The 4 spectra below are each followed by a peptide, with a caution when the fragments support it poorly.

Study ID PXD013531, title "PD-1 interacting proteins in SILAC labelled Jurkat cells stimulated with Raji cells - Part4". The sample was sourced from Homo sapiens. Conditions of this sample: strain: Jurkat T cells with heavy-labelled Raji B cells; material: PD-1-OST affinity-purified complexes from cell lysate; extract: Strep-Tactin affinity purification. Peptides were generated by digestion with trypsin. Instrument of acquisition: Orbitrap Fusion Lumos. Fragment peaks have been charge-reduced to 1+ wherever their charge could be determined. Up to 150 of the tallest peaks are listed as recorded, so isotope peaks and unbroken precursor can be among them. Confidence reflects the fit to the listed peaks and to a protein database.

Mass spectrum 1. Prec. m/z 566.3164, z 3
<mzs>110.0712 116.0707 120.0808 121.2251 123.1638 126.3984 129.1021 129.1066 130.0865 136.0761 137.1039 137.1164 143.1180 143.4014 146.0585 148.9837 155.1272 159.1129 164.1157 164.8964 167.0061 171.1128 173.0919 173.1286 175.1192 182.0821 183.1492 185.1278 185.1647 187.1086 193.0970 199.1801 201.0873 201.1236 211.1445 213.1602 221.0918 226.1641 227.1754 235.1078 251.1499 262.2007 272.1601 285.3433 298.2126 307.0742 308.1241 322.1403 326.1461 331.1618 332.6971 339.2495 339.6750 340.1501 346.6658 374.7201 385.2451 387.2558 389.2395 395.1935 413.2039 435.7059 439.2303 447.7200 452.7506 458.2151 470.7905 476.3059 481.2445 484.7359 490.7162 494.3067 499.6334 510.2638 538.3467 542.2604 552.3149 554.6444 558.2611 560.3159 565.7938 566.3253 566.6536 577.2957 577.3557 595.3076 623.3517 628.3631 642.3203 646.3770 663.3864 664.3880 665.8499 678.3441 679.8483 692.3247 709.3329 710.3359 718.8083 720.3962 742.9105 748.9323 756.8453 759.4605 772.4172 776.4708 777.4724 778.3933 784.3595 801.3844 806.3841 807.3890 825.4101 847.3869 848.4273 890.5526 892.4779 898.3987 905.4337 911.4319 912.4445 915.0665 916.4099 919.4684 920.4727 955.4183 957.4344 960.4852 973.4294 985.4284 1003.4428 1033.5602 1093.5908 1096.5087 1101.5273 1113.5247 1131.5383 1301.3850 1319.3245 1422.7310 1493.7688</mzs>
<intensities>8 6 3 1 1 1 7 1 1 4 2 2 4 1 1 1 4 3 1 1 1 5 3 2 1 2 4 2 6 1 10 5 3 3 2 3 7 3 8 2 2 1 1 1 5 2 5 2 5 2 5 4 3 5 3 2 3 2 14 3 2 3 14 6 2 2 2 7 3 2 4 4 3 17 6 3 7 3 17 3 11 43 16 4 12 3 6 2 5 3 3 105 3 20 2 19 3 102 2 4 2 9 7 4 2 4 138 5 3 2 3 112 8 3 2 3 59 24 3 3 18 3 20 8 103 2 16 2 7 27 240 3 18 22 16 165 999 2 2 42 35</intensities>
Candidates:
- AELR[Label:13C(6)15N(4)]DDPIISTHLAK[Label:13C(6)15N(2)] 90%
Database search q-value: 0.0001
Measured neutral mass: 1695.927 Da
Fragment ions: 110.0712 is imm. H; 137.1164 is y1-H2O; 155.1272 is y1; 173.0919 is a2; 201.0873 is b2; 226.1641 is y2; 326.1461 is STH internal; 332.6971 is y6++; 339.2495 is y3; 346.6658 is b6-H2O++; 389.2395 is y7++; 395.1935 is b7-H2O++; 439.2303 is ISTH internal; 476.3059 is y4; 494.3067 is y9++; 560.3159 is parent-H2O+++; 566.3253 is parent+++; 566.6536 is parent+++ M+1; 577.2957 is b5-H2O; 577.3557 is y5; 595.3076 is b5; 646.3770 is y6-H2O; 664.3880 is y6; 679.8483 is b12++; 692.3247 is b6-H2O; 710.3359 is b6; 748.9323 is y13++; 759.4605 is y7-H2O; 777.4724 is y7; 807.3890 is b7; 890.5526 is y8; 892.4779 is a8; 920.4727 is b8; 1033.5602 is b9

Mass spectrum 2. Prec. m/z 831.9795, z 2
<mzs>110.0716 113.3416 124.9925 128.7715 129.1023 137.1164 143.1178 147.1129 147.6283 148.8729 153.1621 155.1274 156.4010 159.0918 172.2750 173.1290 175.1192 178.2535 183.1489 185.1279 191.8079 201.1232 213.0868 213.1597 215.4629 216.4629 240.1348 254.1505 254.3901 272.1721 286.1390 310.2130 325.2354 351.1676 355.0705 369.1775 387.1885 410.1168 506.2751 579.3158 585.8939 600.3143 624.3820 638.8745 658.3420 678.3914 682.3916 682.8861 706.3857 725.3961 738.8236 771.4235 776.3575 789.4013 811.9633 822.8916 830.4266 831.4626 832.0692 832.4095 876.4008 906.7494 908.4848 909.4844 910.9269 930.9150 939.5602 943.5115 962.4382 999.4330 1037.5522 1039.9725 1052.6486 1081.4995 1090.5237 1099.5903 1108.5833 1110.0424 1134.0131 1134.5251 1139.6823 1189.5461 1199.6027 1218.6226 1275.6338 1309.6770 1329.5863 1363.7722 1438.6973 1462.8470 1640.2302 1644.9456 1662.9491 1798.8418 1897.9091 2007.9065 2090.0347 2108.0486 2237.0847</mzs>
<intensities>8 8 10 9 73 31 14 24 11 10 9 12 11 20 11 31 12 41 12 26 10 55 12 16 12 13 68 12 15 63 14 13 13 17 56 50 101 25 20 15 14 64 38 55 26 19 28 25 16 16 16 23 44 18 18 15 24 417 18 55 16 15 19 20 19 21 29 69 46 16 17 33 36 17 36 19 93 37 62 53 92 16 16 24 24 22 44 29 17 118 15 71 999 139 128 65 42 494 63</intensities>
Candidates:
- TVVSHSLTTLGLEVAK[Label:13C(6)15N(2)] 90%
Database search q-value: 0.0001
Measured neutral mass: 1661.944 Da
Fragment ions: 110.0716 is imm. H; 137.1164 is y1-H2O; 155.1274 is y1; 173.1290 is a2; 201.1232 is b2; 325.2354 is y3; 506.2751 is b5-H2O; 624.3820 is y6; 638.8745 is y12++; 682.3916 is y13++; 682.8861 is y13++ M+1; 706.3857 is b7-H2O; 908.4848 is b9-H2O; 909.4844 is b9-H2O M+1; 939.5602 is y9; 1052.6486 is y10; 1139.6823 is y11; 1363.7722 is y13; 1462.8470 is y14; 1662.9491 is parent

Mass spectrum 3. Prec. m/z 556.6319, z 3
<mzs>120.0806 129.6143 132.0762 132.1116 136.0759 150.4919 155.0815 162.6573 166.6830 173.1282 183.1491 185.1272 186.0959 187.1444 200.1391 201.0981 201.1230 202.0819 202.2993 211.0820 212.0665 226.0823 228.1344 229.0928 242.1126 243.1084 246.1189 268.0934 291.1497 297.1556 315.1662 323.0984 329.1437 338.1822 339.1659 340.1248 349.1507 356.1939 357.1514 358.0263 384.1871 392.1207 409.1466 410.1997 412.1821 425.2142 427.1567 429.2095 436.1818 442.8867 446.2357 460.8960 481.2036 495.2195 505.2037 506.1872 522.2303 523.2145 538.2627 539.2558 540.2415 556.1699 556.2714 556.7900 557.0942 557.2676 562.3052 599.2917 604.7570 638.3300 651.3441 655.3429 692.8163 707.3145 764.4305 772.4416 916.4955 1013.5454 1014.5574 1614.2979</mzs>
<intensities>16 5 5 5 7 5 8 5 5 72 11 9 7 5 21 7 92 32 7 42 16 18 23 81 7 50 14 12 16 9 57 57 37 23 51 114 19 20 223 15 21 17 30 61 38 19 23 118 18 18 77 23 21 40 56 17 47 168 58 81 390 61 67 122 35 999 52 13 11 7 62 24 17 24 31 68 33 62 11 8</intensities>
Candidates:
- QVQAEVPGSPIFVMR[Label:13C(6)15N(4)] 99%
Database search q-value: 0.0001
Measured neutral mass: 1666.874 Da
Fragment ions: 120.0806 is imm. F; 185.1272 is y1; 200.1391 is a2; 228.1344 is b2; 242.1126 is PGS internal; 329.1437 is QAE internal; 338.1822 is b3-H2O; 339.1659 is b3-NH3; 356.1939 is b3; 410.1997 is b4-NH3; 538.2627 is b5-H2O; 562.3052 is y4; 655.3429 is b6; 772.4416 is y6; 916.4955 is y8; 1013.5454 is y9; 1014.5574 is y9 M+1

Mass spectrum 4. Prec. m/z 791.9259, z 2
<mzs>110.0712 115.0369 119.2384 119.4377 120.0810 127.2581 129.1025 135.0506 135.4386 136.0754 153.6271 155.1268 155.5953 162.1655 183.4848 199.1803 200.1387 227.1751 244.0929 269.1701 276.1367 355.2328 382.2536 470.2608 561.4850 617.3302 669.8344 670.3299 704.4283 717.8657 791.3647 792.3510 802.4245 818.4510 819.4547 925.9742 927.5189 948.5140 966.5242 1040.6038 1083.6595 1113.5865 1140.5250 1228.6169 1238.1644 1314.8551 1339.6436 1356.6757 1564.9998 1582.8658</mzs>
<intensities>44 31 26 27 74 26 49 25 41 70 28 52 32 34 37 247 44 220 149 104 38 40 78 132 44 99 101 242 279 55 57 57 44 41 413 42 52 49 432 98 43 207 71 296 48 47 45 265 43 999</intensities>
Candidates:
- LIAQGSFTER[Label:13C(6)15N(4)]DAVR[Label:13C(6)15N(4)] 75%
Measured neutral mass: 1581.837 Da
Fragment ions: 120.0810 is imm. F; 199.1803 is a2; 227.1751 is b2; 355.2328 is y3; 470.2608 is y4; 669.8344 is y12-H2O++; 670.3299 is y12-NH3++; 1113.5865 is b10; 1228.6169 is b11; 1339.6436 is y12-NH3; 1356.6757 is y12